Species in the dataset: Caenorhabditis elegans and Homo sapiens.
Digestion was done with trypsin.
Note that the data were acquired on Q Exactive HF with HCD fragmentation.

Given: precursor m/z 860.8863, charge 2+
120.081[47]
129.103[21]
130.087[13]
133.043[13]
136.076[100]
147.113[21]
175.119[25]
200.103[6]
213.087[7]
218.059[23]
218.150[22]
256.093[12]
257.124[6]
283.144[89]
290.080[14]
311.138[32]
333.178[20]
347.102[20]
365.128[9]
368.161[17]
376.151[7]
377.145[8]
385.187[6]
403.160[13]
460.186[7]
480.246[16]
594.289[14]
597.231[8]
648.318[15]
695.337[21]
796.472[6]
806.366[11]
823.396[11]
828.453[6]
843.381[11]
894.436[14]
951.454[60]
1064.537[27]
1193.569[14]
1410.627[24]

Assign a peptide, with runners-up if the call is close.
1. YFGC[Carbamidomethyl]ELGAQTNFDAK (0.99)

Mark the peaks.
F immonium at 120.081 | y1-H2O at 129.103 | y1-NH3 at 130.087 | C(cam) immonium at 133.043 | Y immonium at 136.076 | y1 at 147.113 | internal AQ at 200.103 | internal GC[Carbamidomethyl] at 218.059 | y2 at 218.150 | internal GAQ at 257.124 | a2 at 283.144 | internal C[Carbamidomethyl]E at 290.080 | b2 at 311.138 | y3 at 333.178 | internal GC[Carbamidomethyl]E at 347.102 | internal FGC[Carbamidomethyl] at 365.128 | b3 at 368.161 | internal NFD at 377.145 | internal GC[Carbamidomethyl]EL at 460.186 | y4 at 480.246 | y5 at 594.289 | y6 at 695.337 | y7-NH3 at 806.366 | y7 at 823.396 | y8 at 894.436 | y9 at 951.454 | y10 at 1064.537 | y11 at 1193.569 | y13 at 1410.627

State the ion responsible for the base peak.
Ion Y immonium is the peak at m/z 136.076: the immonium ion of tyrosine.

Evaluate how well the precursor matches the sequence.
The calculated m/z equals 860.8854; accordingly, the error equals +1.0 ppm.

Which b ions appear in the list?
b2 and b3.